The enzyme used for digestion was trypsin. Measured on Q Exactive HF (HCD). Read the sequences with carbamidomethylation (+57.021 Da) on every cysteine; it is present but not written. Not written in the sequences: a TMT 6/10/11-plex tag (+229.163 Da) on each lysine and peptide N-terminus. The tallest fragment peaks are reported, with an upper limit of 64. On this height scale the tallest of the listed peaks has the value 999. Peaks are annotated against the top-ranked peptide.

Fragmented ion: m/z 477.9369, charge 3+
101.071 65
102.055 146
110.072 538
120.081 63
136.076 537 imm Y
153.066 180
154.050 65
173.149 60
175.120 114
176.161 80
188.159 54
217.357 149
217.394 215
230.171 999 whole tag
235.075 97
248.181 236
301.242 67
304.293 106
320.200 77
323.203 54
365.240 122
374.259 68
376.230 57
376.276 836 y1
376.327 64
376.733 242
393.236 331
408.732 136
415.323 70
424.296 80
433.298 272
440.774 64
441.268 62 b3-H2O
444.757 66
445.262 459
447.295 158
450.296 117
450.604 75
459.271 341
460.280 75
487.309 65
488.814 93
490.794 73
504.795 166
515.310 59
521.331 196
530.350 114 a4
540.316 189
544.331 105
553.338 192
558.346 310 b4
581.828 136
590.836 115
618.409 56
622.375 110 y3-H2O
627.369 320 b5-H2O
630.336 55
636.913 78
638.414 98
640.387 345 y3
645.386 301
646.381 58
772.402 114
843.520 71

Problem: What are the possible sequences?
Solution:
1) AGTVSM(+15.99)YTK (99%)

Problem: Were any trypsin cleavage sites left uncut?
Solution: None were missed.